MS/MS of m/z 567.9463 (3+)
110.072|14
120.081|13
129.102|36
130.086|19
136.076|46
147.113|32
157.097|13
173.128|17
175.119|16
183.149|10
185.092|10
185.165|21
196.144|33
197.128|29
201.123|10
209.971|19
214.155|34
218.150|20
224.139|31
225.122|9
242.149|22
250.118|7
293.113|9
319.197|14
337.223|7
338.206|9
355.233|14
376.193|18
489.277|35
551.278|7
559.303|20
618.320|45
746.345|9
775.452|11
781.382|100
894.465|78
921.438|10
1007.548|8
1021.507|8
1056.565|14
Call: LPSC(mmts)AQGSHTELLTAK
Reliability: 0.90
Alternative assignments: none close
Chemical formula: C71H120N20O24S2
Precursor mass error: -3.2 ppm
Share of listed intensity explained: 22%
Cleavages seen: 6 of 15
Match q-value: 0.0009
Measured neutral mass: 1700.817 Da
Order not shown by the fragments: L1-P2, S3-Q6, G7-H9, T10-L13
Peak labels:
* 110.072 = immonium H
* 129.102 = y1-H2O+
* 130.086 = y1-NH3+
* 147.113 = y1+
* 183.149 = a2+
* 201.123 = y2-NH3+
* 218.150 = y2+
* 319.197 = y3+
* 746.345 = y14++
* 775.452 = y7+
* 1056.565 = y10+

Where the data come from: Species listed for the study: Caenorhabditis elegans and Homo sapiens. Sample conditions: strain: HEK293; material: cells; extract: anti-HA immunoprecipitate; method: Q Exactive HF, HCD. Digestion was done with trypsin. Precursor fragmentation: HCD.